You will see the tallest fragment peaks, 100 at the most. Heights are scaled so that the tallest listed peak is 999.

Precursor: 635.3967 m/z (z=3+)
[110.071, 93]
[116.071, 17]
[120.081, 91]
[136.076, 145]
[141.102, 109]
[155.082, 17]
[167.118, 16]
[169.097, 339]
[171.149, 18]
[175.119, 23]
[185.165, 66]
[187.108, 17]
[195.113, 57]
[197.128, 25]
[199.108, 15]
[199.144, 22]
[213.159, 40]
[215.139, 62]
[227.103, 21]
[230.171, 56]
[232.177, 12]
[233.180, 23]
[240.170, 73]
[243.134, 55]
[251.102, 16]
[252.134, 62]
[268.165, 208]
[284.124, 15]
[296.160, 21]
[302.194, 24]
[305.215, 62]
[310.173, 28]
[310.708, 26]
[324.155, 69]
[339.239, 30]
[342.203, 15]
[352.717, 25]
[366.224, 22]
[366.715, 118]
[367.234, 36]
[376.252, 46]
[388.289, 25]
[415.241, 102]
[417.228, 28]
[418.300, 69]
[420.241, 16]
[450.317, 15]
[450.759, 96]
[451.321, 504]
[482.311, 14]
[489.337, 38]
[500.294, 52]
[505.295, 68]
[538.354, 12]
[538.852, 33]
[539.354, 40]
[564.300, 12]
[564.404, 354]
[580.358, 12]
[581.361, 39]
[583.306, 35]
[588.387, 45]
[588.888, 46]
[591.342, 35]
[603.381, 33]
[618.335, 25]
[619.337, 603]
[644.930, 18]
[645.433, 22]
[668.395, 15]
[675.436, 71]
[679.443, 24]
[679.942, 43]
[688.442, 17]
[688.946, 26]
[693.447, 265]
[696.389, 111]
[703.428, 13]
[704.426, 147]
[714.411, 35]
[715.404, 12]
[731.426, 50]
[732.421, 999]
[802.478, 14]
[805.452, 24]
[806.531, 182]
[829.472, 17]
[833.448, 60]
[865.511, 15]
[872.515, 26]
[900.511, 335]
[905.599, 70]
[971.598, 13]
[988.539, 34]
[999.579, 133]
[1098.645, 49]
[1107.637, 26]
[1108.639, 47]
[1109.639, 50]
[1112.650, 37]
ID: [TMTpro]-AENIPAVVIEIK[TMTpro]
Conf.: 99%
Mods: a TMTpro tag on the N-terminus and a TMTpro tag on K12; Monoisotopic mass: 1903.1639 Da; Precursor error: +2.3 ppm; Bonds covered: 11 of 11; Precursor neutral mass: 1903.168 Da
Peak identities: 141.102 PA-CO internal, 169.097 PA internal, 171.149 VV-CO internal, 185.165 VI-CO internal, 199.144 VV internal, 213.159 VI internal, 215.139 IE-CO internal, 243.134 IE internal, 268.165 PAV internal, 305.215 whole tag, 342.203 VIE internal, 367.234 PAVV internal, 376.252 b1, 451.321 y1, 505.295 b2, 538.354 y7++, 564.404 y2, 591.342 a3, 619.337 b3, 675.436 y3-H2O, 693.447 y3, 704.426 a4, 714.411 b4-H2O, 732.421 b4, 806.531 y4, 829.472 b5, 872.515 a6, 900.511 b6, 905.599 y5, 999.579 b7, 1098.645 b8

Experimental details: Species: Homo sapiens. Experimental condition: material: cells. Digestion: trypsin. The peptide ions were fragmented by HCD.